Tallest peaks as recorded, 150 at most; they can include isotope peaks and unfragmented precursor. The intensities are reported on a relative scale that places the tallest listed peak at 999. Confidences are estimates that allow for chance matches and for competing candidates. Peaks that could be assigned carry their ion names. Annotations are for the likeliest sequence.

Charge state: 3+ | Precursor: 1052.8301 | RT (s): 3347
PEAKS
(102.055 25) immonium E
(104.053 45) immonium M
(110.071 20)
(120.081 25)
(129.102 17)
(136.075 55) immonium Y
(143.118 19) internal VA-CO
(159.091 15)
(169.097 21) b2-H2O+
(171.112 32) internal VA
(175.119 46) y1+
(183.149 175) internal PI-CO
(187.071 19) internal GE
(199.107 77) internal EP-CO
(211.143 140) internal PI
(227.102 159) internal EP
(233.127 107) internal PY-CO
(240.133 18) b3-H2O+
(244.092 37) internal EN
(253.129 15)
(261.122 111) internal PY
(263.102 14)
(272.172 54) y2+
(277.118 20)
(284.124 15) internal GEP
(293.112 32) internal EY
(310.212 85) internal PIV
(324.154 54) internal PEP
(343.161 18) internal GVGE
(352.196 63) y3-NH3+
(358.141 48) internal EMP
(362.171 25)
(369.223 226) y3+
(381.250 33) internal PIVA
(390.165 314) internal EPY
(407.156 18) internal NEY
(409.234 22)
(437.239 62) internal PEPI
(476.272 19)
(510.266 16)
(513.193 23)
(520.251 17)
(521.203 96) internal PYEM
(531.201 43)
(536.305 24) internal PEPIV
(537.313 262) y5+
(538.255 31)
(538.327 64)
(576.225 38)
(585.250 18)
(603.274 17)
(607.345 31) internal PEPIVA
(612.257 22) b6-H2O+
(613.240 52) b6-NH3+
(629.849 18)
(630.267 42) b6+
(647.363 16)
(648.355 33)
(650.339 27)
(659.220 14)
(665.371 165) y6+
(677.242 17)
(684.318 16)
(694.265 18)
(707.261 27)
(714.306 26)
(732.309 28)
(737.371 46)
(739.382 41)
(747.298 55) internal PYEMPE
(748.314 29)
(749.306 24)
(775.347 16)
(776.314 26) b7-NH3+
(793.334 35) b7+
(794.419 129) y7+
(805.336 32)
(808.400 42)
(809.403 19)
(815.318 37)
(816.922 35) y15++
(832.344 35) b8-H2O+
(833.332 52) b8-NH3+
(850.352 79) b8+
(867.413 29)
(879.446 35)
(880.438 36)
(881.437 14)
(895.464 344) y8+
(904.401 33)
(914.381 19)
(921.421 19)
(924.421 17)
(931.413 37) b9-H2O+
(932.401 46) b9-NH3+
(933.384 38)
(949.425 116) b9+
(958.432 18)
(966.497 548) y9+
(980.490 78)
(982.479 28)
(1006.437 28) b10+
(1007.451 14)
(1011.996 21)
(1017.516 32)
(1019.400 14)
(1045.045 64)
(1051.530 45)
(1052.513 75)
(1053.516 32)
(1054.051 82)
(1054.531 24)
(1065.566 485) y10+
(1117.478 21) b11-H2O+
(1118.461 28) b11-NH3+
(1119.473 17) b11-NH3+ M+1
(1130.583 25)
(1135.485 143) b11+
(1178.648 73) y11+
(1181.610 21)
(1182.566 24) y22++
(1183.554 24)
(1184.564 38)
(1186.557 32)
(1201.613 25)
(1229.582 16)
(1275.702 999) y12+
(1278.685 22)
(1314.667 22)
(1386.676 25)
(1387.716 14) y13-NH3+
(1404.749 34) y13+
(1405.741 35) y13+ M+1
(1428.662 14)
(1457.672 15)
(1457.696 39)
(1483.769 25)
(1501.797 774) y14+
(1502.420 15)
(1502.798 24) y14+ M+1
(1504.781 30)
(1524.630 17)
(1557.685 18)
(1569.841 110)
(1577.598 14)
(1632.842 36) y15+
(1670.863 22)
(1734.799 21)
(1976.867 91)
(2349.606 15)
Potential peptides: {"VSAENEYGVGEPYEMPEPIVATEQPAPPR": 0.99}
Molecular formula: C139H210N34O48S; Theoretical neutral mass: 3155.4757 Da; Share of listed intensity explained: 74%; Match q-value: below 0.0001; Measured neutral mass: 3155.468 Da

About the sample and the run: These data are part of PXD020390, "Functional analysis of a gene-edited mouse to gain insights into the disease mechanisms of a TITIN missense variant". Organism(s): Mus musculus. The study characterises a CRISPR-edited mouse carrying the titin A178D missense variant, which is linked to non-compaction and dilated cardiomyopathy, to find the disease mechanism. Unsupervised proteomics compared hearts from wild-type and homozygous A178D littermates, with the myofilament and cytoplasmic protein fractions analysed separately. The sample: material: heart. Peptides were produced with trypsin as the protease. Data were collected on Q Exactive.